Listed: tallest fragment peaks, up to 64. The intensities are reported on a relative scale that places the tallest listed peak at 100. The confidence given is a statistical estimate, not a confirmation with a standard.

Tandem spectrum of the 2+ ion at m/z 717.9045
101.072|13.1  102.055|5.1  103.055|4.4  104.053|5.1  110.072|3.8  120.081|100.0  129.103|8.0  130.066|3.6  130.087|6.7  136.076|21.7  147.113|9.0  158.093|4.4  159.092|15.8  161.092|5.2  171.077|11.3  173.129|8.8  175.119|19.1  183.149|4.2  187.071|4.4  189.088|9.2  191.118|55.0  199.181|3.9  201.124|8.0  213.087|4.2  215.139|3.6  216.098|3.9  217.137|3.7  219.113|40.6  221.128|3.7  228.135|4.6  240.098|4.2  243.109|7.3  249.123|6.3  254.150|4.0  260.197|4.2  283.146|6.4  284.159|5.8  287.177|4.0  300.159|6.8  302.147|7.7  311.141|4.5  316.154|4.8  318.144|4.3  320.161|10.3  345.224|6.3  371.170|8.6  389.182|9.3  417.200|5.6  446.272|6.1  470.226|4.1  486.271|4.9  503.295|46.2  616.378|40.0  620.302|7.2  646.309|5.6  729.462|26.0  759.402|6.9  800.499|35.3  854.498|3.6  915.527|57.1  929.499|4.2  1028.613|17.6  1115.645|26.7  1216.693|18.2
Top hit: AFTSLDALLGTGLR [99%]
Elemental formula: C64H107N17O20 | Monoisotopic mass: 1433.7878 Da | Precursor error: +4.6 ppm | Explained intensity: 74% | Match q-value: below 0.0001 | Observed mass: 1433.794 Da | Order not fixed by the main ion series: A1-F2, G12-L13
Identified fragments:
101.072|13.1 [none]  102.055|5.1 [none]  103.055|4.4 [none]  104.053|5.1 [none]  110.072|3.8 [none]  120.081|100.0 [immonium F]  129.103|8.0 [none]  130.066|3.6 [none]  130.087|6.7 [none]  136.076|21.7 [none]  147.113|9.0 [none]  158.093|4.4 [y1-NH3+]  159.092|15.8 [none]  161.092|5.2 [int(TS-CO)]  171.077|11.3 [int(TS-H2O)]  173.129|8.8 [int(SL-CO)]  175.119|19.1 [y1+]  183.149|4.2 [none]  187.071|4.4 [int(DA)]  189.088|9.2 [int(TS)]  191.118|55.0 [a2+]  199.181|3.9 [none]  201.124|8.0 [int(SL)]  213.087|4.2 [none]  215.139|3.6 [none]  216.098|3.9 [int(GTG)]  217.137|3.7 [none]  219.113|40.6 [b2+]  221.128|3.7 [int(FT-CO)]  228.135|4.6 [none]  240.098|4.2 [none]  243.109|7.3 [none]  249.123|6.3 [int(FT)]  254.150|4.0 [none]  260.197|4.2 [none]  283.146|6.4 [none]  284.159|5.8 [none]  287.177|4.0 [none]  300.159|6.8 [int(LDA)]  302.147|7.7 [b3-H2O+]  311.141|4.5 [none]  316.154|4.8 [none]  318.144|4.3 [none]  320.161|10.3 [b3+]  345.224|6.3 [y3+]  371.170|8.6 [none]  389.182|9.3 [b4-H2O+]  417.200|5.6 [int(TSLD)]  446.272|6.1 [y4+]  470.226|4.1 [none]  486.271|4.9 [y5-NH3+]  503.295|46.2 [y5+]  616.378|40.0 [y6+]  620.302|7.2 [none]  646.309|5.6 [none]  729.462|26.0 [y7+]  759.402|6.9 [none]  800.499|35.3 [y8+]  854.498|3.6 [none]  915.527|57.1 [y9+]  929.499|4.2 [none]  1028.613|17.6 [y10+]  1115.645|26.7 [y11+]  1216.693|18.2 [y12+]

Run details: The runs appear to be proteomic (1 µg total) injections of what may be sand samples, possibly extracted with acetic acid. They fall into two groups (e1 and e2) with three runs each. Peptides were produced with trypsin as the protease. Tandem mass spectra were obtained by HCD.